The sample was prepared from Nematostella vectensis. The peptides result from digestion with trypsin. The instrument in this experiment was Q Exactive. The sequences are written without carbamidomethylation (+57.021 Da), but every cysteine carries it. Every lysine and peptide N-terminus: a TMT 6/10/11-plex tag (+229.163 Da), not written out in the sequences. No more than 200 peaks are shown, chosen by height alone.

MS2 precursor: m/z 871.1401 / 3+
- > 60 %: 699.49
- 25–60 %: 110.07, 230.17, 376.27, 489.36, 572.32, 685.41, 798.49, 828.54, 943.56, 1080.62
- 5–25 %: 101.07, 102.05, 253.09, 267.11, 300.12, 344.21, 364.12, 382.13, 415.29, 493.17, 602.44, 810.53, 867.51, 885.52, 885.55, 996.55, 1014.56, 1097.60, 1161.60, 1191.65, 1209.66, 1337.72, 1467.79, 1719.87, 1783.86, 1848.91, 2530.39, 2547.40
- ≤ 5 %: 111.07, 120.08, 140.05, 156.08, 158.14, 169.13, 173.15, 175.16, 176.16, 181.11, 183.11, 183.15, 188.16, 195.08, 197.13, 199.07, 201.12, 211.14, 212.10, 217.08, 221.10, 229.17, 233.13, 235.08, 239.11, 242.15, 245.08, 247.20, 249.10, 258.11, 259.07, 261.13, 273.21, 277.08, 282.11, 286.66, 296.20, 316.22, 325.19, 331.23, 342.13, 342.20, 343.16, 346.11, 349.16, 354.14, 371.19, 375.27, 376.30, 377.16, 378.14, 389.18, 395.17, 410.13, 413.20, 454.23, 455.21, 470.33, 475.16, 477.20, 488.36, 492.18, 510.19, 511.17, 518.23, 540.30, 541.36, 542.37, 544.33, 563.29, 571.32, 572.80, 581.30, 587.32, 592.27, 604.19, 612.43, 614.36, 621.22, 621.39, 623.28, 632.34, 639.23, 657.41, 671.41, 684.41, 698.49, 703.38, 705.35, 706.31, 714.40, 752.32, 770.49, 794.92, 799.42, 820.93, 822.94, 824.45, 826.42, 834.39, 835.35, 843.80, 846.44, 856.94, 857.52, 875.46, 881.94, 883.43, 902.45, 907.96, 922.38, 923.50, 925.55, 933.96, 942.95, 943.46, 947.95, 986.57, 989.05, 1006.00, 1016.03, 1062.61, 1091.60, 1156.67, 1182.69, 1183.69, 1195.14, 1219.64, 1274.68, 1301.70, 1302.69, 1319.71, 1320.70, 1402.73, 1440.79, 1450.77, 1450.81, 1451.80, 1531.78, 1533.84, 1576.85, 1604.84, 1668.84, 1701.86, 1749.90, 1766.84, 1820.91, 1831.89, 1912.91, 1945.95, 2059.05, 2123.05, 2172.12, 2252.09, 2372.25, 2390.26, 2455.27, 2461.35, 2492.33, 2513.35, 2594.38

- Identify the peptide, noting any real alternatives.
  1) NVELLSEM[+15.9949]IQEHDEPILK [99%]

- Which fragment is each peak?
  376.27 y1; 489.36 y2; 602.44 y3; 699.49 y4; 828.54 y5; 943.56 y6; 1080.62 y7; 1209.66 y8; 1337.72 y9; 1450.81 y10; 799.42 y11(2+); 344.21 b1; 572.32 b3; 685.41 b4; 798.49 b5; 885.52 b6; 1014.56 b7; 1161.60 b8; 1274.68 b9; 1402.73 b10; 1531.78 b11; 1668.84 b12; 1783.86 b13; 1912.91 b14; 2123.05 b16; 810.53 y5-18; 925.55 y6-18; 1062.61 y7-18; 1191.65 y8-18; 1319.71 y9-18; 1533.84 y11-64; 1749.90 y13-64; 867.51 b6-18; 996.55 b7-18; 1097.60 b8-64; 1467.79 b11-64; 1604.84 b12-64; 1719.87 b13-64; 1766.84 b13-17; 883.43 b13-18(2+); 1848.91 b14-64; 947.95 b14-18(2+); 2059.05 b16-64; 2172.12 b17-64; 316.22 a1; 415.29 a2; 544.33 a3; 657.41 a4; 770.49 a5; 986.57 a7; 183.11 internal-LS-18; 183.15 internal-PI-28; 199.07 internal-SE-18; 201.12 internal-LS; 211.14 internal-PI; 217.08 internal-SE; 233.13 internal-M[+15.9949]I-28; 239.11 internal-EH-28; 242.15 internal-IQ; 245.08 internal-DE; 249.10 internal-EH-18; 253.09 internal-HD; 258.11 internal-QE; 259.07 internal-EM[+15.9949]-18; 261.13 internal-M[+15.9949]I; 267.11 internal-EH; 277.08 internal-EM[+15.9949]; 342.13 internal-DEP; 342.20 internal-VEL; 364.12 internal-EHD-18; 371.19 internal-IQE; 377.16 internal-QEH-18; 382.13 internal-EHD; 389.18 internal-M[+15.9949]IQ; 395.17 internal-QEH; 455.21 internal-DEPI; 477.20 internal-LSEM[+15.9949]; 510.19 internal-QEHD; 511.17 internal-EHDE; 518.23 internal-EM[+15.9949]IQ; 101.07 Q immonium; 102.05 E immonium; 110.07 H immonium; 230.17 intact tag; 111.07 H immonium iso1; 1320.70 y9-18 iso1; 1451.80 y10 iso1

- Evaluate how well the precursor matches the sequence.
  Theory gives m/z 871.1400; the error is then +0.2 ppm.

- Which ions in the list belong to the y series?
  y1, y2, y3, y4, y5, y6, y7, y8, y9, y10 and y11.

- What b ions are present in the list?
  b1, b3, b4, b5, b6, b7, b8, b9, b10, b11, b12, b13, b14 and b16.